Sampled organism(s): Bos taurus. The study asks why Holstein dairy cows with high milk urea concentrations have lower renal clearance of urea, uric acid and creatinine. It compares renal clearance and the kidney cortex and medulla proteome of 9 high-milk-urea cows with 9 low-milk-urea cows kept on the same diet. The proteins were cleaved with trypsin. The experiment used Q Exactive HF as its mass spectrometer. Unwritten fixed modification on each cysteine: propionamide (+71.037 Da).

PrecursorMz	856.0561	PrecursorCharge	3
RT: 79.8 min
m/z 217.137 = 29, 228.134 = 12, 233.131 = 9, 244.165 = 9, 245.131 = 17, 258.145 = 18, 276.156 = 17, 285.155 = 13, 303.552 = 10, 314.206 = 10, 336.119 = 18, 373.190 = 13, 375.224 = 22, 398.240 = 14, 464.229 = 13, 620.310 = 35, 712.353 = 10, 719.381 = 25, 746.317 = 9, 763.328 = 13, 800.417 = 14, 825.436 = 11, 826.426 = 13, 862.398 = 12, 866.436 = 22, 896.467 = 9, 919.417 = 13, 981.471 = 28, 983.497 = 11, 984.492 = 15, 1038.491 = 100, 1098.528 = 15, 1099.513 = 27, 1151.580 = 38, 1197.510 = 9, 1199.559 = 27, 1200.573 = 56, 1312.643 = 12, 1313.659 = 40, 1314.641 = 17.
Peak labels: y2 +EK 276.156; y3 +V 375.224; y5 +NM 620.310; y6 +V 719.381; y7 +F 866.436; y8 +D 981.471; y9 +G 1038.491; y10 +L 1151.580; b2 +IM 245.131; b3 +Q 373.190; b7 763.328; b8 +V 862.398; b9 +G 919.417; b11 +YD 1197.510; y2-H2O 258.145; a2 217.137; GYD internal 336.119
Match: IMQSSSEVGYDAM[Oxidation]LGDFVNMVEK
Confidence: confident, 99%
Formula: C109H172N26O39S3
Calculated mass: 2565.1437 Da
Mass error: +1.1 ppm
Cleavages seen: 14 of 22
Neutral mass: 2565.146 Da
Likely co-fragmented peptide: IGVQLTDSAYVVASMR (2+), giving b4 398.240; y4 464.229; y8 896.467; y9 983.497; y10 1098.528